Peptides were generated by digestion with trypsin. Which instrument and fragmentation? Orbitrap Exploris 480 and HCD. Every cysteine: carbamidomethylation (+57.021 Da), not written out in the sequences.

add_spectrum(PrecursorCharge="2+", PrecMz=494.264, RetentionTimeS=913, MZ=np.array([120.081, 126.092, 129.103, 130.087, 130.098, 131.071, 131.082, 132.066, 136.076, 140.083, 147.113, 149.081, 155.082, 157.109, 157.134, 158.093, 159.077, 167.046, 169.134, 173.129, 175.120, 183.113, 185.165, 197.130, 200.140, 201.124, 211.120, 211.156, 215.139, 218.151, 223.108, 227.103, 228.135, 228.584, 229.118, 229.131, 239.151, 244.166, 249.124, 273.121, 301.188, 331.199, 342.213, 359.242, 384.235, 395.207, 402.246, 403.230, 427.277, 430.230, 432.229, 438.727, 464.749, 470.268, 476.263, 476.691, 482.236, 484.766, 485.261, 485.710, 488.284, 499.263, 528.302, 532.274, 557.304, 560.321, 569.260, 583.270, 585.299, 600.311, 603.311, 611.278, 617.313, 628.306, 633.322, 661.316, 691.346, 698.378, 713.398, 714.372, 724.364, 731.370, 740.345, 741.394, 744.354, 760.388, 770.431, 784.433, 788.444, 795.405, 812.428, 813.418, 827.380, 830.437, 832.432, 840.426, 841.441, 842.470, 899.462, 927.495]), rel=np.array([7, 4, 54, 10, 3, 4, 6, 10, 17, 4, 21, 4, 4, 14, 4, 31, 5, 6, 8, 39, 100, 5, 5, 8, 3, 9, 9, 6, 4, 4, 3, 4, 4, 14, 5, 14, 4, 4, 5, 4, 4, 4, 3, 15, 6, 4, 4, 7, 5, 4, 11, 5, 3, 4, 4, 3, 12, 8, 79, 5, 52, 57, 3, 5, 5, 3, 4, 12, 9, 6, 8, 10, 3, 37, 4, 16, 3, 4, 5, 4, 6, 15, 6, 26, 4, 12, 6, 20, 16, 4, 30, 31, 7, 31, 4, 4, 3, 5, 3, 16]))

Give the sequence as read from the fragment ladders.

The precursor at m/z 494.264, charge 2+, has a neutral mass of 986.513 Da.

Beginning at water plus a proton (19.018), read the y ions from the C-terminus:
y1 175.120: +156.102 = R
y3 403.230: +228.110 = maybe D + L/I, or E + V, or M + P; order not shown
y4 532.274: +129.044 = E
y5 661.316: +129.042 = E
y6 760.388: +99.072 = V
What remains between the final y ion and the whole peptide (MH+)? 227.13 = maybe A + R, or L/I + N, or Q + V; order not shown

b ladder, starting at 1.007 for a proton, read from the N-terminus:
b(n) 585.299: +584.292 = an unread stretch
b(n) 698.378: +113.079 = L/I
b(n) 813.418: +115.040 = D
From the end of the b ladder to the whole peptide (MH+, less water): 156.09 = R

Partial sequence: <227.13>VEELDR. Read L as L or I.

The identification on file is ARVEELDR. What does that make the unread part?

AR weighs 227.138, for the gap of 227.13.
The whole peptide comes to 986.515 Da, against 986.513 measured.

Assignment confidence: almost certain, 99%
Peak annotations:
y1 175.120
y3 403.230
y4 532.274
y5 661.316
y6 760.388
b5 585.299
b6 698.378
b7 813.418
y1-H2O 157.109
y1-NH3 158.093
y2-NH3 273.121
y7-NH3 899.462
b2-NH3 211.120
b7-H2O 795.405
a5 557.304
precursor-H2O++ 485.261